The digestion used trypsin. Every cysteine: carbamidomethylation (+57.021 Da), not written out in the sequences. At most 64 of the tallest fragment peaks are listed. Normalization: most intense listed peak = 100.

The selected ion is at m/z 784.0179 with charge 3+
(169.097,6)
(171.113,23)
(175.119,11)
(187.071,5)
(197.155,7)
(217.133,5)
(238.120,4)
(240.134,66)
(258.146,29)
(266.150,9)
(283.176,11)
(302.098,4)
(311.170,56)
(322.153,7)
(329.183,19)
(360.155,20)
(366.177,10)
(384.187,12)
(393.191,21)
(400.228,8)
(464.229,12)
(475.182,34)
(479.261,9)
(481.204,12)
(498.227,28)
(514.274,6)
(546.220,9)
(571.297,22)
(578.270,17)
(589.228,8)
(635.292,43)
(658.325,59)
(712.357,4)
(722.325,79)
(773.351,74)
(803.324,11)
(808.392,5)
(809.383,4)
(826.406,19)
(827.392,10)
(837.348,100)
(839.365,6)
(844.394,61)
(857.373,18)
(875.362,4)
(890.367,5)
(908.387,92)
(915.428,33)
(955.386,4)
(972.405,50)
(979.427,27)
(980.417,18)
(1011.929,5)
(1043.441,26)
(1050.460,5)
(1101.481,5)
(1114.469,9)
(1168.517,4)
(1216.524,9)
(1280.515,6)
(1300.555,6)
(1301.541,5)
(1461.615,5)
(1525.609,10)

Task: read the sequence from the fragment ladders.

The 3+ precursor at m/z 784.0179 corresponds to a neutral mass of 2349.032 Da.

y series, read from the C-terminus, beginning at water plus a proton (19.018):
y1 175.119: +156.101 = R
y2 322.153: +147.034 = M(+15.99)
y3 393.191: +71.038 = A
y4 464.229: +71.038 = A
y5 578.270: +114.041 = N
y6 635.292: +57.022 = G
y7 722.325: +87.033 = S
y8 837.348: +115.023 = D
y9 908.387: +71.039 = A
y10 979.427: +71.040 = A
y11 1050.460: +71.033 = A
y13 1280.515: +230.055 = perhaps D + D
MH+ minus the last y ion: 1069.52 = a stretch of undetermined residues

Beginning at a proton (1.007), read the b ions from the N-terminus:
b2 171.113: +170.106 = a gap that could be A + V, or G + L/I
b3 258.146: +87.033 = S
b4 329.183: +71.037 = A
b? 712.357: +383.174 = a stretch of undetermined residues
b? 826.406: +114.049 = N

b 826.406 plus y 1280.515 differs from the neutral mass plus two protons by 244.13 = a gap that could be F + P, or L/I + M

Combined: [170.106]SA[383.174]N[244.13][230.055]AAADSGNAAM(+15.99)R. These steps give only the mass of each gap.

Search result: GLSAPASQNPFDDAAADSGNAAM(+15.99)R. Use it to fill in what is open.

Gap 170.106 -> GL (170.106)
Gap 383.174 -> PASQ (383.180)
Gap 244.13 -> PF (244.121)
Gap 230.055 -> DD (230.054)
Whole peptide: calculated 2349.029 Da, measured 2349.032.

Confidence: 99%
Identified fragments: 169.097 = internal-AP; 171.113 = b2; 175.119 = y1; 187.071 = internal-DA; 240.134 = b3-18; 258.146 = b3; 302.098 = internal-DDA; 311.170 = b4-18; 322.153 = y2; 329.183 = b4; 360.155 = internal-PFD; 384.187 = internal-PASQ; 393.191 = y3; 400.228 = y4-64; 464.229 = y4; 475.182 = internal-PFDD; 479.261 = b6-18; 498.227 = internal-PASQN; 514.274 = y5-64; 546.220 = internal-PFDDA; 571.297 = y6-64; 578.270 = y5; 635.292 = y6; 658.325 = y7-64; 712.357 = b8; 722.325 = y7; 773.351 = y8-64; 808.392 = b9-18; 809.383 = b9-17; 826.406 = b9; 837.348 = y8; 844.394 = y9-64; 875.362 = y17-17^2; 908.387 = y9; 915.428 = y10-64; 979.427 = y10; 1050.460 = y11; 1168.517 = b12-17; 1216.524 = y13-64; 1280.515 = y13